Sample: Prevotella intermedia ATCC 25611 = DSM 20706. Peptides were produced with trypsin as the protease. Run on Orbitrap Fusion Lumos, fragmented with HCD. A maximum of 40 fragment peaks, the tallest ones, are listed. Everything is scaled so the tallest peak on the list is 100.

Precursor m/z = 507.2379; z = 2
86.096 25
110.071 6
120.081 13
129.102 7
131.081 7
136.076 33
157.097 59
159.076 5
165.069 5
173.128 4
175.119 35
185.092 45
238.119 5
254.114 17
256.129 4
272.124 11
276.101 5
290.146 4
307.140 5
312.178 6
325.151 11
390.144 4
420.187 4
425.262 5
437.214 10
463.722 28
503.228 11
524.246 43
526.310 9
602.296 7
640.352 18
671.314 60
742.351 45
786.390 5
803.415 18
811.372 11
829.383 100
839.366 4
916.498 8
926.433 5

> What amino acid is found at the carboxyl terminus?
Arginine, written R.

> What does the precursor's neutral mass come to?
Subtract 1.00728 from the m/z and multiply the result by 2: 1012.461 Da.

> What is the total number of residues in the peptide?
9 residues long.

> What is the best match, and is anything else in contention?
* SPSAFSFDR - confident

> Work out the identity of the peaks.
* 120.081 = F immonium
* 131.081 = internal-SA-CO
* 157.097 = a2
* 159.076 = internal-SA
* 175.119 = y1
* 185.092 = b2
* 238.119 = internal-PSA-H2O
* 254.114 = b3-H2O
* 256.129 = internal-PSA
* 272.124 = b3
* 290.146 = y2
* 325.151 = b4-H2O
* 420.187 = y3-NH3
* 437.214 = y3
* 463.722 = y8++
* 524.246 = y4
* 671.314 = y5
* 742.351 = y6
* 811.372 = y7-H2O
* 829.383 = y7
* 926.433 = y8